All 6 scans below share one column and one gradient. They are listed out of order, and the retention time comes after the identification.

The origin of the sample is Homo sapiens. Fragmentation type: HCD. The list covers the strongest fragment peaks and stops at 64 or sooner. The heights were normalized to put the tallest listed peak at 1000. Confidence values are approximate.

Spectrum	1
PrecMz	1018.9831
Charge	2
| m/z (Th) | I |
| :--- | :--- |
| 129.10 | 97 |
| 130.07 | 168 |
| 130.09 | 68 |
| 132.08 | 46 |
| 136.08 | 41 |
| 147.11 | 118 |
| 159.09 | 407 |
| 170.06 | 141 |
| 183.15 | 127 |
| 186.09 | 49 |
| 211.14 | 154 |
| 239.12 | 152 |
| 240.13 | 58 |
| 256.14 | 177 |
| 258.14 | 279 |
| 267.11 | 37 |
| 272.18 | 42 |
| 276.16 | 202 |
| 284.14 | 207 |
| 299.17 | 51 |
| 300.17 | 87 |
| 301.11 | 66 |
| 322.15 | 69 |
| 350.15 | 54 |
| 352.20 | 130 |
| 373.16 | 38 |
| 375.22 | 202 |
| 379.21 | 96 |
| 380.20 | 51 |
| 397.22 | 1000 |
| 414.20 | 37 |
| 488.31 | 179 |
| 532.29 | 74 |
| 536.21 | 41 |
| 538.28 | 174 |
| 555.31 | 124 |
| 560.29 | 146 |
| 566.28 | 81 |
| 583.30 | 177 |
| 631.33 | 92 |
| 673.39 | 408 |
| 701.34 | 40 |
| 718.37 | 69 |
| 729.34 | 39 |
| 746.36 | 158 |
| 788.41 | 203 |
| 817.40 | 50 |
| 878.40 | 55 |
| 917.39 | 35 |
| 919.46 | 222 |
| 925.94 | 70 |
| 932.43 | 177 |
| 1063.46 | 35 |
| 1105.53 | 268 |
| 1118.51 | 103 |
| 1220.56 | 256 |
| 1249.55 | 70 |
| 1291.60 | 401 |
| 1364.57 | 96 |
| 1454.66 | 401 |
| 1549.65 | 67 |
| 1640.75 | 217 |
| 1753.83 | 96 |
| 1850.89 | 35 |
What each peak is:
147.11: y1
276.16: y2
375.22: y3
488.31: y4
673.39: y6
788.41: y7
919.46: y8
1105.53: y9
1220.56: y10
1291.60: y11
1454.66: y12
1640.75: y13
1753.83: y14
1850.89: y15
925.94: y15^2
284.14: b2
397.22: b3
583.30: b4
746.36: b5
817.40: b6
932.43: b7
1118.51: b8
1249.55: b9
1364.57: b10
1549.65: b12
129.10: y1-H2O
130.09: y1-NH3
258.14: y2-H2O
379.21: b3-H2O
256.14: a2
555.31: a4
718.37: a5
183.15: int. PL-CO
186.09: int. GQ
211.14: int. PL
272.18: int. LW-CO
299.17: int. GQL
300.17: int. LW
301.11: int. DGQ
322.15: int. WY-CO
350.15: int. WY
414.20: int. DGQL
536.21: int. WYAD
560.29: int. PLWY
631.33: int. PLWYA
136.08: imm. Y
159.09: imm. W
Potential peptides:
1. WPLWYADWMDGQLVEK (prob. 99%)
RT (min): 60.2

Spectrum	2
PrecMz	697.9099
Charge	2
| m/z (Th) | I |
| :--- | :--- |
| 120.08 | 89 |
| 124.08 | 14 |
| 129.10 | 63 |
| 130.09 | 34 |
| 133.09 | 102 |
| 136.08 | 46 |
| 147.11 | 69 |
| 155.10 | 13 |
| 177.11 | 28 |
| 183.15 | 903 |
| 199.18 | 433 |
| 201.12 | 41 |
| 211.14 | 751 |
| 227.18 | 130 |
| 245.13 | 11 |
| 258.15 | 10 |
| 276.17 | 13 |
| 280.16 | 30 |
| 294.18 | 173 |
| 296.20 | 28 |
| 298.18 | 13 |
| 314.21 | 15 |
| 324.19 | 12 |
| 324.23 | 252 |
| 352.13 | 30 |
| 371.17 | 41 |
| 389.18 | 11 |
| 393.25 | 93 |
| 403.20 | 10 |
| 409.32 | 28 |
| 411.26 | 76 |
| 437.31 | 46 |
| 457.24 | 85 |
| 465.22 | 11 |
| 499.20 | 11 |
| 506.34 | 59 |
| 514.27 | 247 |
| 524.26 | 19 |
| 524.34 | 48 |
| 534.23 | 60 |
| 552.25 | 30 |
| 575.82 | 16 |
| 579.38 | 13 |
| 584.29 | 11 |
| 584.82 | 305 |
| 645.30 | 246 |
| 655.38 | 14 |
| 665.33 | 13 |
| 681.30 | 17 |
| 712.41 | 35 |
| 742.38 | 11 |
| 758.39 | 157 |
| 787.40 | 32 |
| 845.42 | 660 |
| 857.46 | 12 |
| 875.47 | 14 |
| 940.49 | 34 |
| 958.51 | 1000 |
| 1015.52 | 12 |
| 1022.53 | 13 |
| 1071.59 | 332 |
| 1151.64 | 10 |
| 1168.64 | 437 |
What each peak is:
147.11: y1
294.18: y2
457.24: y3
514.27: y4
645.30: y5
758.39: y6
845.42: y7
958.51: y8
1071.59: y9
1168.64: y10
584.82: y10^2
227.18: b2
324.23: b3
437.31: b4
129.10: y1-H2O
130.09: y1-NH3
276.17: y2-H2O
940.49: y8-H2O
575.82: y10-H2O^2
199.18: a2
409.32: a4
183.15: int. LP-CO
201.12: int. LS
211.14: int. LP
245.13: int. LM
296.20: int. LLS-H2O
314.21: int. LLS
352.13: int. MGY
411.26: int. PLLS
465.22: int. LMGY
499.20: int. MGYF
524.34: int. PLLSL
655.38: int. PLLSLM
120.08: imm. F
136.08: imm. Y
Potential peptides:
1. LLPLLSLMGYFK (prob. 99%)
RT (min): 60.9

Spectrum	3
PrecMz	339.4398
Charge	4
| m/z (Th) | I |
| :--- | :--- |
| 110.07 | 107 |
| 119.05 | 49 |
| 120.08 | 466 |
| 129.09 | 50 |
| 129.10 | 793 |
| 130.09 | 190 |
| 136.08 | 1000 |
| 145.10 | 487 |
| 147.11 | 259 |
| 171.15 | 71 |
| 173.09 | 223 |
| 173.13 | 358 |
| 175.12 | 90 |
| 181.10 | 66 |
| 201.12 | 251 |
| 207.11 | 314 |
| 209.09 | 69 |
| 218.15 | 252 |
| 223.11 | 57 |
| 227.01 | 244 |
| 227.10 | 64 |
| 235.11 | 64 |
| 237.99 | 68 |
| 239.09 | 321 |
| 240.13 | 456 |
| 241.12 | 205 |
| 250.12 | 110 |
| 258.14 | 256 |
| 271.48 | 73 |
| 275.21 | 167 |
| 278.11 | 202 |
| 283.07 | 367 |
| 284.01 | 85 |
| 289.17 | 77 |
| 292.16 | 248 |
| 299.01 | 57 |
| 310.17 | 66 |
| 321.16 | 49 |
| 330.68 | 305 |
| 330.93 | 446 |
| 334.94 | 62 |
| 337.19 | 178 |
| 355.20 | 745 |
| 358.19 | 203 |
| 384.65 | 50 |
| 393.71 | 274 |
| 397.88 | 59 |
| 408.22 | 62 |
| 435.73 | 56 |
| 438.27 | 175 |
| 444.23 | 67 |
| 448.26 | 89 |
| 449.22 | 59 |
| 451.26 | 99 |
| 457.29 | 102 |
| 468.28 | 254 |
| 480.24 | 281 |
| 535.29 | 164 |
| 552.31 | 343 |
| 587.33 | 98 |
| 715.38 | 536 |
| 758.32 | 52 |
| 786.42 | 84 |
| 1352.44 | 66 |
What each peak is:
147.11: y1
275.21: y2
438.27: y3
552.31: y4
715.38: y5
358.19: y5^2
786.42: y6
393.71: y6^2
444.23: y7^2
258.14: b2
355.20: b3
468.28: b4
129.10: y1-H2O
130.09: y1-NH3
535.29: y4-NH3
240.13: b2-H2O
241.12: b2-NH3
337.19: b3-H2O
451.26: b4-NH3
334.94: prec-H2O^4
145.10: int. TA-CO
173.09: int. TA
207.11: int. AY-CO
209.09: int. EP-H2O
227.10: int. EP
235.11: int. AY
250.12: int. YN-CO
278.11: int. YN
292.16: int. YK
136.08: imm. Y
Potential peptides:
1. KEPLTAYNYKK (prob. 99%)
RT (min): 24.0

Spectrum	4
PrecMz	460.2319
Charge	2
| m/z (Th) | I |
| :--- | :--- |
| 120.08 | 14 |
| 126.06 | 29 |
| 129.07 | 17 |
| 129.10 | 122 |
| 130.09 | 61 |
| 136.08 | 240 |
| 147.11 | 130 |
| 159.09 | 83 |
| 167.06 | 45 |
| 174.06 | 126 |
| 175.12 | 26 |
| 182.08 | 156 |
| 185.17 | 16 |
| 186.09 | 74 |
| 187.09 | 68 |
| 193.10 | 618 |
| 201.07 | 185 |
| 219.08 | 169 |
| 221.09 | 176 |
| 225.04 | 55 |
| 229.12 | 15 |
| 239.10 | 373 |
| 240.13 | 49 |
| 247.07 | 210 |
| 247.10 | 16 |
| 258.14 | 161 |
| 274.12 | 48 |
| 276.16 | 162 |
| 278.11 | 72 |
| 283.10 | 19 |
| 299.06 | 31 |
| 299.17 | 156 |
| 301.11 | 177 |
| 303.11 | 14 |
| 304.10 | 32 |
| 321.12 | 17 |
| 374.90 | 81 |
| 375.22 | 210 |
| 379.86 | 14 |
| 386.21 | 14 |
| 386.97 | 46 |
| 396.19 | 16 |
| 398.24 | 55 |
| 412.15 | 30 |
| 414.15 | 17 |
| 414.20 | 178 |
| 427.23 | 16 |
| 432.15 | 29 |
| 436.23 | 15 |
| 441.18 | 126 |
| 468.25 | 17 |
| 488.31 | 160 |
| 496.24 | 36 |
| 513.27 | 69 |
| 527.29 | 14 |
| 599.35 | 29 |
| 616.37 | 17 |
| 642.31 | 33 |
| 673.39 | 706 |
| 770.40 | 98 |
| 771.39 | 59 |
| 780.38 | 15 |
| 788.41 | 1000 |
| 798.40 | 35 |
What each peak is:
147.11: y1
276.16: y2
375.22: y3
488.31: y4
616.37: y5
673.39: y6
788.41: y7
247.07: b2
304.10: b3
432.15: b4
129.10: y1-H2O
130.09: y1-NH3
258.14: y2-H2O
770.40: y7-H2O
771.39: y7-NH3
414.15: b4-H2O
219.08: a2
186.09: int. GQ
229.12: int. VE
299.17: int. GQL
301.11: int. DGQ
398.24: int. GQLV
414.20: int. DGQL
Potential peptides:
1. MDGQLVEK (prob. 99%)
RT (min): 24.2

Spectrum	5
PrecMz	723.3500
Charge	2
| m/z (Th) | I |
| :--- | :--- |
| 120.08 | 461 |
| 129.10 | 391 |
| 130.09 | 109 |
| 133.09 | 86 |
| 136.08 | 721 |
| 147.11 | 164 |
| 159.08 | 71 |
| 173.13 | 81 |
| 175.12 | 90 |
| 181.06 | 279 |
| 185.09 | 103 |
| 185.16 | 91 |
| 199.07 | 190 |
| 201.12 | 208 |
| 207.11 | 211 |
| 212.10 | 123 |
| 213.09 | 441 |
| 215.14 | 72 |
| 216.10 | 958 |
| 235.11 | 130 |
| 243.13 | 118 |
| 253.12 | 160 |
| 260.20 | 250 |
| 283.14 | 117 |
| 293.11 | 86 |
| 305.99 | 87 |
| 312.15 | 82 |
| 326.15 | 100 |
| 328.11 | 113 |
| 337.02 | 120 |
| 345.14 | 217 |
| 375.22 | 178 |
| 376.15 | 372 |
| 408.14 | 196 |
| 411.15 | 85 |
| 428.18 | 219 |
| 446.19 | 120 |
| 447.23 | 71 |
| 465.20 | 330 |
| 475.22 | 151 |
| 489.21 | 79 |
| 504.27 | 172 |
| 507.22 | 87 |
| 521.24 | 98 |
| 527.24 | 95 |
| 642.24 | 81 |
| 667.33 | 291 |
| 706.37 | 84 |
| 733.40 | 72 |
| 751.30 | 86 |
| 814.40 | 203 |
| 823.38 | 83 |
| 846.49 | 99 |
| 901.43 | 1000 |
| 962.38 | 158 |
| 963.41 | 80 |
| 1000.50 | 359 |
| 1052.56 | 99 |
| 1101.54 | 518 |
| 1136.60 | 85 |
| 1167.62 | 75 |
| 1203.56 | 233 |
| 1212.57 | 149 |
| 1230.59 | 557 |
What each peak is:
147.11: y1
260.20: y2
375.22: y3
504.27: y4
667.33: y5
814.40: y6
901.43: y7
1000.50: y8
1101.54: y9
1230.59: y10
216.10: b2
345.14: b3
446.19: b4
129.10: y1-H2O
130.09: y1-NH3
1212.57: y10-H2O
199.07: b2-NH3
328.11: b3-NH3
428.18: b4-H2O
173.13: int. TV-CO
201.12: int. TV
207.11: int. SF-CO
235.11: int. SF
293.11: int. YE
408.14: int. YED
120.08: imm. F
136.08: imm. Y
Potential peptides:
1. SQETVSFYEDLK (prob. 90%)
RT (min): 58.5

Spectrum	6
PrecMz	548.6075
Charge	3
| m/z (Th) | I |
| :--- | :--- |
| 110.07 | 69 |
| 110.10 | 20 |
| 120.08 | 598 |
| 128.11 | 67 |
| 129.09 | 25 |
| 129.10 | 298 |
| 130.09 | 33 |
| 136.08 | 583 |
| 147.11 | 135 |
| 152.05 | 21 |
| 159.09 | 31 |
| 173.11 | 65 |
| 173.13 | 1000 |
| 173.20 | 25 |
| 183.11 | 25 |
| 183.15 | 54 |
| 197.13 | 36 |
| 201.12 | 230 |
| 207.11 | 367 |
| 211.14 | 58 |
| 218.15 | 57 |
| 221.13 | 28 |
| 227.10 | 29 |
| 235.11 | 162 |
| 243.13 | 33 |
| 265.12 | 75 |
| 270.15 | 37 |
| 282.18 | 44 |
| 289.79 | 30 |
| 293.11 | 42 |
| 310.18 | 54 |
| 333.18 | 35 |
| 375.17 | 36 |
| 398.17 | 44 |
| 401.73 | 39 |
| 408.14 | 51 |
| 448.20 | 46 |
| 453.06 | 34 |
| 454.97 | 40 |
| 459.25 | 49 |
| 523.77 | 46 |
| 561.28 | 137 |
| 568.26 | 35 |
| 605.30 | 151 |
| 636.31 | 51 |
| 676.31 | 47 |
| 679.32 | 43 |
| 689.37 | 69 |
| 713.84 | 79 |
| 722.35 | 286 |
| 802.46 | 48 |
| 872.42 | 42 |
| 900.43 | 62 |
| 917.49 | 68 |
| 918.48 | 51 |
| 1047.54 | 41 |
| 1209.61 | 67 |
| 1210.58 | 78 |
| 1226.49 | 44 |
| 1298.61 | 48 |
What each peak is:
147.11: y1
310.18: y2
561.28: y4
689.37: y5
802.46: y6
401.73: y6^2
917.49: y7
459.25: y7^2
523.77: y8^2
1209.61: y9
605.30: y9^2
722.35: y11^2
201.12: b2
129.10: y1-H2O
130.09: y1-NH3
713.84: y11-NH3^2
183.11: b2-H2O
270.15: b3-H2O
173.13: a2
207.11: int. SF-CO
235.11: int. SF
265.12: int. YE-CO
293.11: int. YE
398.17: int. SFY
408.14: int. YED
110.07: imm. H
120.08: imm. F
136.08: imm. Y
Potential peptides:
1. TVSFYEDLKNHYK (prob. 99%)
RT (min): 54.7